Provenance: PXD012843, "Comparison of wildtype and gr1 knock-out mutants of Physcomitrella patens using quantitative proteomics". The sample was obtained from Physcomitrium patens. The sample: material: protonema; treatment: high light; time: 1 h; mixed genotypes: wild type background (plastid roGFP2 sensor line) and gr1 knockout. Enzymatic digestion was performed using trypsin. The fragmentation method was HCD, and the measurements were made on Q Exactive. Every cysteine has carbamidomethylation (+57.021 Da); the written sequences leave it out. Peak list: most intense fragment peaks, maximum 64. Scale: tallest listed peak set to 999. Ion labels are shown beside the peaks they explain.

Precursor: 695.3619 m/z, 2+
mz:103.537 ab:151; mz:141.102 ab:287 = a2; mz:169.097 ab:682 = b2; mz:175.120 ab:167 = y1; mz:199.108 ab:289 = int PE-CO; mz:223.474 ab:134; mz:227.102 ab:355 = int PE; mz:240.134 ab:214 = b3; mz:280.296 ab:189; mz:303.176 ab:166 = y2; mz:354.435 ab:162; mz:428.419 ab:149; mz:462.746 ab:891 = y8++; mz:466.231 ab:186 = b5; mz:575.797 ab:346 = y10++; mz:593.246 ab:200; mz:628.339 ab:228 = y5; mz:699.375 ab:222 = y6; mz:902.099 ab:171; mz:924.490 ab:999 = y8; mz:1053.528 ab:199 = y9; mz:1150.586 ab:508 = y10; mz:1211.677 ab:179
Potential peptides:
* APAPEPQAPVEQR (prob. 99%)
PTMs: none
Calculated monoisotopic mass: 1388.7048 Da
Mass error: +3.2 ppm
Matched intensity: 81%
Bond coverage: 8 of 12
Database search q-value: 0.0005
Protein's organism: Physcomitrium patens
Order taken from the database: A1-P2, P6-Q7, P9-E11